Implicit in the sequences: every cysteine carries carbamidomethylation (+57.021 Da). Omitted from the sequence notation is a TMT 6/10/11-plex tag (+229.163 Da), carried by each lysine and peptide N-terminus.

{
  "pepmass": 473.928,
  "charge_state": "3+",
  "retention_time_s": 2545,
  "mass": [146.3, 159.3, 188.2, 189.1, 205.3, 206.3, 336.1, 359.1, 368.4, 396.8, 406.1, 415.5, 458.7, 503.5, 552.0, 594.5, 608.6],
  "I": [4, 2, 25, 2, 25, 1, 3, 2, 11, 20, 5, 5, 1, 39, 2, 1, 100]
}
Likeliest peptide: RHPQEQPLW 70%
Neutral mass: 1418.762 Da
Interpreted peaks:
205.3	y1
415.5	y3
503.5	b6(2+)
336.1	b6(3+)
552.0	b7(2+)
368.4	b7(3+)
608.6	b8(2+)
406.1	b8(3+)

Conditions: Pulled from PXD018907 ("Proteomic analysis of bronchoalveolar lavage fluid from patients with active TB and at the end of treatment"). The biological material was derived from Homo sapiens. Exploratory study of the host proteome in bronchoalveolar lavage fluid supernatant from tuberculosis patients, comparing active pretreatment TB cases with clinically cured patients at the end of standard 6-month therapy (one of whom later relapsed). All ten patient samples were multiplexed in a single TMT 10-plex set and fractionated into 10 fractions before LC-MS. The sample: material: bronchoalveolar lavage fluid supernatant; mixed groups: active TB pretreatment and end of treatment in one TMT set; extract: albumin and IgG depleted, C18 StageTip fractionated peptides; fraction: fraction 3. The peptides result from digestion with trypsin. The fragmentation method was CID, and the measurements were made on Orbitrap Fusion Lumos. Fragment masses are of low resolution, good to about 0.5 m/z.